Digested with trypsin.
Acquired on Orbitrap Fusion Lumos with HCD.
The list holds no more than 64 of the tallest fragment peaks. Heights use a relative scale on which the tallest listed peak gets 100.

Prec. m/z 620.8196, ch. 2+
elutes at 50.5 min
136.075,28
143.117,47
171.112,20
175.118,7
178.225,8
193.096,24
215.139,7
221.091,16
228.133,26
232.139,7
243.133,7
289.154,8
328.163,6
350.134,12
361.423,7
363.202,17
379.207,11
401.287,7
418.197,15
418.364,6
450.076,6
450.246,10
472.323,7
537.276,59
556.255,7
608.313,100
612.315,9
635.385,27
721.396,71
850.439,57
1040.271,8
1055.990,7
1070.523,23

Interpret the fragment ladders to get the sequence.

Precursor: m/z 620.8196; charge: 2+; neutral mass: 1239.625 Da.

Stepping through the y ions from the C-terminus, beginning from water plus a proton (19.018):
y1 175.118: +156.100 = R
y2 232.139: +57.021 = G
y3 379.207: +147.068 = F
y4 450.246: +71.039 = A
y5 537.276: +87.030 = S
y6 608.313: +71.037 = A
y7 721.396: +113.083 = L/I
y8 850.439: +129.043 = E
y10 1070.523: +220.084 = a gap (could be G + Y, in either order)
Last y -> MH+ (whole peptide): 170.11 = a gap (could be A + V, or G + L/I, in either order)

b ions, from the N-terminus, starting at a proton (1.007):
b2 171.112: +170.105 = a gap (could be A + V, or G + L/I, in either order)
b3 228.133: +57.021 = G

The complement of y 850.439 lies 163.07 from b 228.133: Y

So far the sequence reads {170.105}GYELASAFGR, with masses in place of the unread parts. I and L are not distinguished.

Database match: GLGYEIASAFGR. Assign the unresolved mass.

- GL: calculated 170.106, observed 170.105
Calculated mass 1239.625 Da; observed 1239.625 Da.

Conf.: 0.99
Fragment ions: 175.118 (y1), 232.139 (y2), 379.207 (y3), 450.246 (y4), 537.276 (y5), 608.313 (y6), 721.396 (y7), 850.439 (y8), 1070.523 (y10), 171.112 (b2), 228.133 (b3), 143.117 (a2), 193.096 (int. GY-CO), 215.139 (int. EI-CO), 221.091 (int. GY), 243.133 (int. EI), 350.134 (int. GYE), 136.075 (immonium Y)